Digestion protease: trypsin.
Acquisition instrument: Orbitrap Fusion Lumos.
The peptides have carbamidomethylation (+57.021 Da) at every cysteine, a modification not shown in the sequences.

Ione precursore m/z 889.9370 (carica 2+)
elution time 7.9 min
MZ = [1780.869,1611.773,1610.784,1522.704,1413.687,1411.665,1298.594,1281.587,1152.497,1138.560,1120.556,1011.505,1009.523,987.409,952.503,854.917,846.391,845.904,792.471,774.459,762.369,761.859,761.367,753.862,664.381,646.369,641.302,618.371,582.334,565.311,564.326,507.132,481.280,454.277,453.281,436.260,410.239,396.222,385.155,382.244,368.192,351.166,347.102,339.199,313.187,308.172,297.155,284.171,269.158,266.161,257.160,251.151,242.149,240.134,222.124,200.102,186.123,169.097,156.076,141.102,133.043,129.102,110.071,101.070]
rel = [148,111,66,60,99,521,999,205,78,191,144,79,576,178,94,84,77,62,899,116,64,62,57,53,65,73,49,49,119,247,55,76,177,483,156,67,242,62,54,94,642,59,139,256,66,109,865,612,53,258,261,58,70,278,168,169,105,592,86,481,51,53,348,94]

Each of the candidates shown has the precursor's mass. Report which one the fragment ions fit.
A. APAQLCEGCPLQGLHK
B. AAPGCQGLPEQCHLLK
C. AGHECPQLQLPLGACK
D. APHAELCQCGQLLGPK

Option A.

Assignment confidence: 0.99
Annotated peaks: y2 284.171; y4 454.277; y5 582.334; y7 792.471; y8 952.503; y9 1009.523; y10 1138.560; y11 1298.594; y14 1610.784; b2 169.097; b3 240.134; b4 368.192; b5 481.280; b6 641.302; b9 987.409; y1-H2O 129.102; y2-H2O 266.161; y5-NH3 565.311; y10-H2O 1120.556; y13-NH3 1522.704; y13-H2O++ 761.367; y13-NH3++ 761.859; y15-NH3++ 845.904; b3-H2O 222.124; b4-NH3 351.166; a2 141.102; a5 453.281; internal-AQ 200.102; internal-QL 242.149; internal-LH 251.151; internal-PAQ 297.155; internal-GLH 308.172; internal-AQL 313.187; internal-PLQ 339.199; internal-CEG 347.102; internal-PLQG 396.222; internal-PAQL 410.239; internal-CEGC 507.132; internal-PLQGLH 646.369; imm Q 101.070; imm H 110.071; imm C(cam) 133.043